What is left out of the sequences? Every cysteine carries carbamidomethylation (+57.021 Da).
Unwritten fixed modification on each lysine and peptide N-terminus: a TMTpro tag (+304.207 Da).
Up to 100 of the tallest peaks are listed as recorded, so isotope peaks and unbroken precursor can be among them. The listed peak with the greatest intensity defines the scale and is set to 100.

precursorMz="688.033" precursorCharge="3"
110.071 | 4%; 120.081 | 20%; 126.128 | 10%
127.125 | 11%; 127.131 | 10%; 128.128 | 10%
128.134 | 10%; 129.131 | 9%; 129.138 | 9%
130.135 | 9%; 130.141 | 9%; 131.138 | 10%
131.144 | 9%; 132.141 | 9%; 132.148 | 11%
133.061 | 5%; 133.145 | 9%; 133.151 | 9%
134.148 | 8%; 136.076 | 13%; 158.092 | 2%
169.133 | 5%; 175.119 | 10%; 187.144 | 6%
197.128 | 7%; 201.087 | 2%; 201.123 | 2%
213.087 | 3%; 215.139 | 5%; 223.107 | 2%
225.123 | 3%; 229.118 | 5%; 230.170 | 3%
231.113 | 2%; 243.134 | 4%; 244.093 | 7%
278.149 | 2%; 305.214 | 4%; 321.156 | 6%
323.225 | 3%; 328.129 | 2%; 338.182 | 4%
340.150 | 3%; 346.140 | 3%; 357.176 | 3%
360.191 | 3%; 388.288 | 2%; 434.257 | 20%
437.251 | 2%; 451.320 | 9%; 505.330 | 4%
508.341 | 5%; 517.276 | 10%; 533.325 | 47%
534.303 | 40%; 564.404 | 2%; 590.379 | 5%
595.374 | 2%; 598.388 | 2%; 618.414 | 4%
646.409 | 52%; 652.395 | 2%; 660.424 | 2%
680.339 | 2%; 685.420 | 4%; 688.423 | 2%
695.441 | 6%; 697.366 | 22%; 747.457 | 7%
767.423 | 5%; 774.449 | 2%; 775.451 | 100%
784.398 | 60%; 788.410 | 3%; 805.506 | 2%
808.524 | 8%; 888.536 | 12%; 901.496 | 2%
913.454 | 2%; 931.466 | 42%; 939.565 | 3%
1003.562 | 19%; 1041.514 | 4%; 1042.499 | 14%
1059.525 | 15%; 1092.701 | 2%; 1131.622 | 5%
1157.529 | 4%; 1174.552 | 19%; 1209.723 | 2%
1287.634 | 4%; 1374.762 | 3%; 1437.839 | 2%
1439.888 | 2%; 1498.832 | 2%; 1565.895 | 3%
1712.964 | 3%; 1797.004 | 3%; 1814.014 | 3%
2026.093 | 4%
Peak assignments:
y1 +R	175.12
y2 +Y	338.18
y3 +V	437.25
y4 +P	534.30
y5 +Y	697.37
y6 +S	784.40
y7 +F	931.47
y8 +Q	1059.53
y9 +D	1174.55
y10 +I	1287.63
b1 +E	434.26
b2 +V	533.33
b3 +I	646.41
b4 +E	775.45
b5 +I	888.54
b6 +D	1003.56
b7 +Q	1131.62
y1-NH3	158.09
y2-NH3	321.16
y4-NH3	517.28
y5-NH3	680.34
y7-H2O	913.45
y8-H2O	1041.51
y8-NH3	1042.50
y9-NH3	1157.53
a2	505.33
a3	618.41
a4	747.46
internal PV-CO	169.13
internal PV	197.13
internal ID-CO	201.12
internal IE-CO	215.14
internal IE-H2O	225.12
internal ID	229.12
internal IE	243.13
internal DQ	244.09
internal IDQ	357.18
internal YPV	360.19
immonium F	120.08
immonium Y	136.08
intact tag	305.21
reporter ion	126.13
reporter ion	127.13
reporter ion	127.13
reporter ion	128.13
reporter ion	128.13
reporter ion	129.13
reporter ion	129.14
reporter ion	130.14
reporter ion	130.14
reporter ion	131.14
reporter ion	131.14
reporter ion	132.14
reporter ion	132.15
reporter ion	133.15
reporter ion	133.15
reporter ion	134.15
Possible identities:
1. EVIEIDQFSYPVYR (0.99)
PTMs: only the fixed ones; Formula: C90[13C]7H145N19[15N]2O28; Calculated mass: 2061.0743 Da; Backbone bonds with an ion: 13 of 13; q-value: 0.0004; Protein: RCC1 and BTB domain-containing protein 1 (Rcbtb1, A6KHE8); Protein's organism: Rattus norvegicus; Observed mass: 2061.077 Da

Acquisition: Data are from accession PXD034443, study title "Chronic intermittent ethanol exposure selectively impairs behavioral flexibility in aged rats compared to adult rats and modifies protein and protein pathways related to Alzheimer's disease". The sample derives from Rattus norvegicus. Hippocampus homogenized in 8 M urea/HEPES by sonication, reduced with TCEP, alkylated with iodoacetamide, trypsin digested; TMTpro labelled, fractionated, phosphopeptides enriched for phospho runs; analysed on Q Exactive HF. Sample conditions: material: hippocampus; time: young adult (8 weeks old at start); tmt mix: ethanol gavage and water gavage rats; fraction: 20. Digestion of the proteins employed trypsin. For these measurements the instrument was Q Exactive HF.